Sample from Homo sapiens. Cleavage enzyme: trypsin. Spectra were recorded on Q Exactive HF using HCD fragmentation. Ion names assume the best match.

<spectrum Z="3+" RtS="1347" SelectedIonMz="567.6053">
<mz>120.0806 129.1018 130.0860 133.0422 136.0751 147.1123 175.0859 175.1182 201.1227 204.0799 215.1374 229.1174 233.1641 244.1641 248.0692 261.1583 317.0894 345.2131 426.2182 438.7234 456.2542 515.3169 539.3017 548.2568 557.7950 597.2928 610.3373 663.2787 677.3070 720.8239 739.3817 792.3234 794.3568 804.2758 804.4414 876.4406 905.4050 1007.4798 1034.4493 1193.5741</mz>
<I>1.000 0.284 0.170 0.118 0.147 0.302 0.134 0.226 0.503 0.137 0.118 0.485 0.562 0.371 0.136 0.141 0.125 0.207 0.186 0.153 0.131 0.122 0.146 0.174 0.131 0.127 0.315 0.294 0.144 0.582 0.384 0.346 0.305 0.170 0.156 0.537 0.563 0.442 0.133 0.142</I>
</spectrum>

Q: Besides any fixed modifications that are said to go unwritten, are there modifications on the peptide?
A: Yep: carbamidomethylation on C4.

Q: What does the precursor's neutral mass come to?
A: In daltons, 1699.794, from (m/z − 1.00728) × 3.

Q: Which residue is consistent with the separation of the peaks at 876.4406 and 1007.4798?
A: The gap equals 131.0392 and corresponds to methionine (M), which has a residue mass of 131.0405.

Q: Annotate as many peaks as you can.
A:
175.1182  y1
426.2182  y3
539.3017  y4
610.3373  y5
739.3817  y6
876.4406  y7
438.7234  y7(2+)
1007.4798  y8
1193.5741  y10
597.2928  y10(2+)
677.3070  y11(2+)
720.8239  y12(2+)
794.3568  y13(2+)
261.1583  b2
233.1641  a2
248.0692  SC[Carbamidomethyl] internal
120.0806  F immonium
133.0422  C(cam) immonium

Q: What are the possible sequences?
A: IFSC[Carbamidomethyl]SVMHEALHNR
Assignment confidence: 99%

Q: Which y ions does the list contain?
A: y1, y3, y4, y5, y6, y7, y8, y10, y11, y12 and y13.